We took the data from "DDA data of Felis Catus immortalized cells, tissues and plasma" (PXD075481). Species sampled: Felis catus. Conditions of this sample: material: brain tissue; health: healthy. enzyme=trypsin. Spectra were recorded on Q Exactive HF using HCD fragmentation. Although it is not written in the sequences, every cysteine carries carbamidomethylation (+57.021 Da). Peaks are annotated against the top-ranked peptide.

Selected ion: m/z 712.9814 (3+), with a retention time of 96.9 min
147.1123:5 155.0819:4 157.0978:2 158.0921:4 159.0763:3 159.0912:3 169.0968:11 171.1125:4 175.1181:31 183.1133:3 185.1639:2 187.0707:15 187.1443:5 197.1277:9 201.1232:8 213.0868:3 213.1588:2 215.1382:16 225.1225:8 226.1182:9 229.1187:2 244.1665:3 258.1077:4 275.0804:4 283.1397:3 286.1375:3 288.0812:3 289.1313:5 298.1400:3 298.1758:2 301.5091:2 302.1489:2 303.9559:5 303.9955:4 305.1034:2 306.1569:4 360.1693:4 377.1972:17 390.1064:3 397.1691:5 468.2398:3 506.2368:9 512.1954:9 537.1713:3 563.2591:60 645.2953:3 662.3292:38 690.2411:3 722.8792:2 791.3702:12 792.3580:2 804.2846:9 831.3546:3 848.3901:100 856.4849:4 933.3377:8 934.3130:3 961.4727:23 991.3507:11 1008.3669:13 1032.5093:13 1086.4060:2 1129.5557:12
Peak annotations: y1 at 175.1181, y2 at 306.1569, y3 at 377.1972, y4 at 506.2368, y5 at 563.2591, y6 at 662.3292, y7 at 791.3702, y8 at 848.3901, y9 at 961.4727, y10 at 1032.5093, y11 at 1129.5557, b6 at 690.2411, b7 at 804.2846, b9 at 1008.3669, y1-NH3 at 158.0921, y2-NH3 at 289.1313, y3-NH3 at 360.1693, y6-NH3 at 645.2953, y8-NH3 at 831.3546, b2-H2O at 225.1225, b4-H2O at 397.1691, b5-H2O at 512.1954, b8-H2O at 933.3377, b8-NH3 at 934.3130, b9-NH3 at 991.3507, a2 at 215.1382, internal GP at 155.0819, internal VG at 157.0978, internal GE-CO at 159.0763, internal PA at 169.0968, internal LG at 171.1125, internal GE at 187.0707, internal EV-CO at 201.1232, internal GPA at 226.1182, internal EV at 229.1187, internal GEA at 258.1077, internal CN at 275.0804, internal LGD at 286.1375, internal GDD at 288.0812, internal FGP at 302.1489, internal DCN at 390.1064, internal PALGE at 468.2398, internal DCNF at 537.1713
Likeliest peptide: ELGDDCNFGPALGEVGEAMR
Assignment confidence: 99%
Modified residues: only the fixed ones | Formula: C88H137N25O33S2 | Theoretical neutral mass: 2135.9252 Da | Share of listed intensity explained: 88% | Bond coverage: 13 of 19 | Source protein: BAR domain-containing protein (SH3GL2, A0ABI7Y6G9) | Protein positions: 103-122 | Residues the ladder does not order: E1-C6, F8-G9